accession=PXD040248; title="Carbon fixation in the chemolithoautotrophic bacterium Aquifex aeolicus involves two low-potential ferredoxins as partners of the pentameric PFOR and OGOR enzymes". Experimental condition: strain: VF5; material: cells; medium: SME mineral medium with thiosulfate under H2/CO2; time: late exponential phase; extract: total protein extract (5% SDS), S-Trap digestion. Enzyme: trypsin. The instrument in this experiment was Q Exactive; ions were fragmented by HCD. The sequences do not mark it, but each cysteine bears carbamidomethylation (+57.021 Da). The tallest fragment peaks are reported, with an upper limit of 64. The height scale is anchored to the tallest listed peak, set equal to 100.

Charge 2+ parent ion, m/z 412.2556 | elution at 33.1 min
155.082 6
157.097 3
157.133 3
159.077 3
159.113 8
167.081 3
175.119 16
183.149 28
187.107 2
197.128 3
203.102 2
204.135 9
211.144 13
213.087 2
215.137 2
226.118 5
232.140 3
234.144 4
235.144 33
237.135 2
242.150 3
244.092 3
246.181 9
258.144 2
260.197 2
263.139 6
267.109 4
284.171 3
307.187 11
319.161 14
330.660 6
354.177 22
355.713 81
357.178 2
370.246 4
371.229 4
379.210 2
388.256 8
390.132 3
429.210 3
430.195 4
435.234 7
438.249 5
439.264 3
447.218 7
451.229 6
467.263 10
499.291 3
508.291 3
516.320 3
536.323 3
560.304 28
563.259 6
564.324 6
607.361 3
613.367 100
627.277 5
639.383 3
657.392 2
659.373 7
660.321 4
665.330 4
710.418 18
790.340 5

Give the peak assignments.
a2+	183.149
b2+	211.144
PQ internal	226.118
QI internal	242.150
y2+	260.197
y5++	307.187
PQQ internal	354.177
y6++	355.713
y3-H2O+	370.246
y3-NH3+	371.229
y3+	388.256
PPQQ internal	451.229
PQQI internal	467.263
y4-NH3+	499.291
y5+	613.367
y6+	710.418

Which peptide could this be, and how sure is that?
LPPQQIK, probable, 95%

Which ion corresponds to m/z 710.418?
The peak at m/z 710.418 is the ion y6+, which here means the last 6 residues (PPQQIK), charge 1+.